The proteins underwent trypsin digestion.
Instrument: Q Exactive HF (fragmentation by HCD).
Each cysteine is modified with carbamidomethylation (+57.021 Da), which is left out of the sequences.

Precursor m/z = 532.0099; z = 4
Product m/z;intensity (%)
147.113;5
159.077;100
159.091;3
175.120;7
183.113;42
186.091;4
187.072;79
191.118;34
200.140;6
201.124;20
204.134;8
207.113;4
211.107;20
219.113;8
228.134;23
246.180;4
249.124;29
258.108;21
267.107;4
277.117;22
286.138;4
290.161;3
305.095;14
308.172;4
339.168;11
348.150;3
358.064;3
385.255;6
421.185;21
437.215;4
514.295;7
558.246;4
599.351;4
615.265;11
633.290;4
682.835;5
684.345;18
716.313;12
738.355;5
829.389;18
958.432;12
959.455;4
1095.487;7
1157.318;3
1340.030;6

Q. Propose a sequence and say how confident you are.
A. DAAFEVQVGLHELTGHGCGK
Probability: 99%

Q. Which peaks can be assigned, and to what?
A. y1 (147.113) | y2 (204.134) | y4 (421.185) | y5 (558.246) | y6 (615.265) | y7 (716.313) | y8 (829.389) | y9 (958.432) | y10 (1095.487) | y13(2+) (682.835) | b2 (187.072) | b3 (258.108) | b6 (633.290) | y14-NH3(2+) (738.355) | a2 (159.077) | AF-CO internal (191.118) | VQ-CO internal (200.140) | AF internal (219.113) | VQ internal (228.134) | FE-CO internal (249.124) | HE internal (267.107) | FE internal (277.117) | GLH internal (308.172) | GLHE internal (437.215)

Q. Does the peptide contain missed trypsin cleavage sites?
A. Zero.